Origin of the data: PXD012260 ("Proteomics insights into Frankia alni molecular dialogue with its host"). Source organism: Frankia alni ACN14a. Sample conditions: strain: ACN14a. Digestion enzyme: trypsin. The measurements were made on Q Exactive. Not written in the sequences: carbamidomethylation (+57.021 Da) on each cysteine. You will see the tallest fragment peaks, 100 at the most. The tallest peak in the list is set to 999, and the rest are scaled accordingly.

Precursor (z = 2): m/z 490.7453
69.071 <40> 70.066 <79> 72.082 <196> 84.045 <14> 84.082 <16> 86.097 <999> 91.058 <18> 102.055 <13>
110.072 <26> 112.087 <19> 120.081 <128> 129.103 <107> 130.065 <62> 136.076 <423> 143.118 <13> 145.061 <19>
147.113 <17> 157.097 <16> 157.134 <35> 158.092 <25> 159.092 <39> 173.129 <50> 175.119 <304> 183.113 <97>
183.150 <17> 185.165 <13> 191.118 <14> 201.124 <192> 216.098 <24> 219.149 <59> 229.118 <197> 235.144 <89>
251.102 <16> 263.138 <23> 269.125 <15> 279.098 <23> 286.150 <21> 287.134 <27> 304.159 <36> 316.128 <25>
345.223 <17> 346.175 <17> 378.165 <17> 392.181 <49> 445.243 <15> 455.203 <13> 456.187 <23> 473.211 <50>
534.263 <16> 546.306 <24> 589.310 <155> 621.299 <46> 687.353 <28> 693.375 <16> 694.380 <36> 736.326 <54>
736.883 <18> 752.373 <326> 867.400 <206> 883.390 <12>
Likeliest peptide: IDYVWER (prob. 99%)
Formula: C46H65N11O13
Theoretical neutral mass: 979.4763 Da
Cleavages seen: 5 of 6
Source protein: Amidohydrolase-related domain-containing protein (FRAAL3237, Q0RKS4)
Protein positions: 280-286
Precursor neutral mass: 979.476 Da
Order not fixed by the main ion series: V4-W5
Marked peaks:
ion	m/z
V immonium	72.08
E-18 immonium	84.05
L/I immonium	86.10
E immonium	102.06
R-17 immonium	112.09
Y immonium	136.08
y1-17	158.09
W immonium	159.09
y1	175.12
a2	201.12
b2	229.12
internal YV-28	235.14
internal DY-28	251.10
internal YV	263.14
internal DY	279.10
y2-18	286.15
y2-17	287.13
y2	304.16
internal WE	316.13
internal DYV	378.17
b3	392.18
y3-17	473.21
y4	589.31
y5	752.37
y6	867.40